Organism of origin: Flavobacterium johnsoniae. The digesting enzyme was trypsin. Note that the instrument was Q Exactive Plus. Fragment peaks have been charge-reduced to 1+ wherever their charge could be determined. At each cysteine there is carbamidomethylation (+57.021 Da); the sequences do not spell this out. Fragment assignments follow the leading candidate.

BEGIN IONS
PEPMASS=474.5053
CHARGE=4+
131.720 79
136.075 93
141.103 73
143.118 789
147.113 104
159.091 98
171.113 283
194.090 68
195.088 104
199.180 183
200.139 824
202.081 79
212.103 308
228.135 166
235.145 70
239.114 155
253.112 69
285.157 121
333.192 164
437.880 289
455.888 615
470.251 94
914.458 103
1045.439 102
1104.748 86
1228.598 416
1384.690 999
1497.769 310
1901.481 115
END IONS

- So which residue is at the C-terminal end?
  That is lysine (K).

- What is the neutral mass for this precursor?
  With 1.00728 as the proton mass, (m/z − 1.00728) × 4 = 1893.992 Da.

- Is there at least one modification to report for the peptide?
  No.

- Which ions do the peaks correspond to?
  - 147.113: y1
- 333.192: y2
- 470.251: y3
- 1228.598: y10
- 1384.690: y12
- 1497.769: y13
- 171.113: b2
- 285.157: b3
- 143.118: a2
- 200.139: internal LN-CO
- 228.135: internal LN
- 159.091: immonium W

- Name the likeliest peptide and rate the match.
  1) GLNIIGVSLDKDAEHWK [99%]

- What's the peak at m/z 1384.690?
  Assignment for m/z 1384.690: y12, i.e. the last 12 residues (GVSLDKDAEHWK), charge 1+.